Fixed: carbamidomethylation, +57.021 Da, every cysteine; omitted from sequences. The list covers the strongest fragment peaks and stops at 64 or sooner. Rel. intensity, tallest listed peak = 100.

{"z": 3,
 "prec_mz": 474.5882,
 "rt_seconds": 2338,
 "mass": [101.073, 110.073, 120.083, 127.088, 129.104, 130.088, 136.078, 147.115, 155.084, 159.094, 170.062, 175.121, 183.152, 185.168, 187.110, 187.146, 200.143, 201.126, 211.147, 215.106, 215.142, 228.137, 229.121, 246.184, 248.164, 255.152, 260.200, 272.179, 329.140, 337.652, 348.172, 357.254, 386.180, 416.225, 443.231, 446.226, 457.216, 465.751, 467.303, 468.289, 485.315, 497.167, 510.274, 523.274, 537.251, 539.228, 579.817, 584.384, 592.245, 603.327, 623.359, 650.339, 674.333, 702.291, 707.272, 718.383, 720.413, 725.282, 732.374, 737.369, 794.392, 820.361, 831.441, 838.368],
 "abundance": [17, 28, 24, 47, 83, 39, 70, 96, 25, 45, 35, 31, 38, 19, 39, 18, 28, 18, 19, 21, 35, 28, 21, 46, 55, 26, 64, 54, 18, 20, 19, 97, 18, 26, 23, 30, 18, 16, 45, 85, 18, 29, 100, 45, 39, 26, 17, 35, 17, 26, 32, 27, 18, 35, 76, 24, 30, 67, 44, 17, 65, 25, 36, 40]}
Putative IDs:
1. EVHEDDLVQPLK: 0.99
Modified residues: none; Calculated monoisotopic mass: 1420.7198 Da; Backbone bonds with an ion: 7 of 11; Neutral mass: 1420.743 Da
Fragment ions:
357.254  y3
147.115  y1
468.289  y4-NH3
129.104  y1-H2O
707.272  b6-H2O
725.282  b6
260.200  y2
467.303  y4-H2O
838.368  b7
130.088  y1-NH3
584.384  y5
497.167  int(HEDD)
110.073  H immonium
820.361  b7-H2O
229.121  b2
348.172  b3-H2O
485.315  y4
201.126  a2
101.073  Q immonium
592.245  b5-H2O

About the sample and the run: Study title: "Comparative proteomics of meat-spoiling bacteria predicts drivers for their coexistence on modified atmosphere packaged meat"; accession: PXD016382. Sample conditions: material: bacterial cells; medium: meat simulation medium; time: exponential growth phase. Peptides were generated by digestion with trypsin. For these measurements the instrument was Q Exactive HF-X and fragmentation was done by HCD.